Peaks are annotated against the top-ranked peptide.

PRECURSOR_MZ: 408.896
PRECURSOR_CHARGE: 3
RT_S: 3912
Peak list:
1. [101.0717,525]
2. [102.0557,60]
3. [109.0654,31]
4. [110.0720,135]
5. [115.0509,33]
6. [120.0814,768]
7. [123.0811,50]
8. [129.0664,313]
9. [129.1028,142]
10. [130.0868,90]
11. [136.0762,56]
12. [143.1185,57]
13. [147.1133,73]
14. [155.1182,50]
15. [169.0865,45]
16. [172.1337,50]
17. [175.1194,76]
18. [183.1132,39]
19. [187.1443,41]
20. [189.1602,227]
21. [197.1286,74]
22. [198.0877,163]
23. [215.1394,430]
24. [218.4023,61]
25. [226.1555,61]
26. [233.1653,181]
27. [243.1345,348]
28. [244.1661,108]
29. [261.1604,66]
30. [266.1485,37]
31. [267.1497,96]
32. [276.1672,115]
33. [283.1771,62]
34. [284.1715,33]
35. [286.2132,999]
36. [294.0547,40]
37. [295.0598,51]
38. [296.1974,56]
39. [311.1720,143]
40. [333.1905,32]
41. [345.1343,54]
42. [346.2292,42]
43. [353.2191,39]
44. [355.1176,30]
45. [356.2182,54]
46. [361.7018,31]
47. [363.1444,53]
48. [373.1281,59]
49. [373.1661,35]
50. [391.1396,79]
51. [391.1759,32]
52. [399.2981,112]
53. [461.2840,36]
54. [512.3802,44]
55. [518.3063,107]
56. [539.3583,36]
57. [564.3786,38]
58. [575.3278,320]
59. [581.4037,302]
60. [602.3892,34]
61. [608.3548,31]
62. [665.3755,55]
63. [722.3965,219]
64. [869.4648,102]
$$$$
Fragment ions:
  102.0557 Imm-E
  120.0814 Imm-F
  175.1194 y1
  215.1394 a2
  243.1345 b2
  276.1672 y2
  356.2182 b3
  361.7018 y5++
  518.3063 y3
  575.3278 y4
  722.3965 y5
  869.4648 y6
What it could be:
  LEIFFGK[+114.0429]TR	firm, 99%
Formula: C57H89N15O15 | Theoretical neutral mass: 1223.6663 Da | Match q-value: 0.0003 | Protein's organism: Homo sapiens | Order not fixed by the main ion series: L1-E2

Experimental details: Sample origin: Homo sapiens. Proteins were subjected to digestion with trypsin. For these measurements the instrument was Q Exactive and fragmentation was done by HCD.